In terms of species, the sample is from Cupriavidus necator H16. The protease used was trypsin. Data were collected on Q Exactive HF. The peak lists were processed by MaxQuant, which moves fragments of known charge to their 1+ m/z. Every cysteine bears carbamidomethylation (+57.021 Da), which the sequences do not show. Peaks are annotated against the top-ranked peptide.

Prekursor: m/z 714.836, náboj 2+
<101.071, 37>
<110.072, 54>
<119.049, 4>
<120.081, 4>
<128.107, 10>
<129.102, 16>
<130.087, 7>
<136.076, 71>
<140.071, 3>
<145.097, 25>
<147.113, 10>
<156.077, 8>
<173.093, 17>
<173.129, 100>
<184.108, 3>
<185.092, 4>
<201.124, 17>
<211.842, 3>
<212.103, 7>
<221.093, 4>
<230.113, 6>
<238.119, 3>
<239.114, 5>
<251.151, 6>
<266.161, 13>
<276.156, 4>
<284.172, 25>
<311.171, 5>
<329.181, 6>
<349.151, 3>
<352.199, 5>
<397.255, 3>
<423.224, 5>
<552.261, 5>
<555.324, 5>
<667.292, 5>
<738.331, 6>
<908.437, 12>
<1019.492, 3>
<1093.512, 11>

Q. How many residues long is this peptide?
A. It has 13 residues.

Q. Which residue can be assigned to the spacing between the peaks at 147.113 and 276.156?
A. The spacing of 129.043 matches glutamate (E), whose residue mass is 129.043.

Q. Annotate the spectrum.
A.
- Q immonium, 101.071
- F immonium, 120.081
- y1-H2O+, 129.102
- y1-NH3+, 130.087
- Y immonium, 136.076
- a2+, 145.097
- y1+, 147.113
- b2+, 173.093
- y2+, 276.156
- int(YGQ), 349.151
- y3+, 423.224
- y4+, 552.261
- y5+, 667.292
- y6+, 738.331
- y8+, 908.437
- y10+, 1093.512

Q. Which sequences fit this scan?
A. TAYGQGLADEFEK
Confidence: very high

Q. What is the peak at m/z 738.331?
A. m/z 738.331 is due to y6+, that is, the last 6 residues (ADEFEK), charge 1+.

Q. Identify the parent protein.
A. ABC-type transporter, periplasmic component: HAAT family (H16_A3630, Q0K5N4), residues 179 to 191.

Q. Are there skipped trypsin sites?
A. None were missed.

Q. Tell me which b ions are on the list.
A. b2.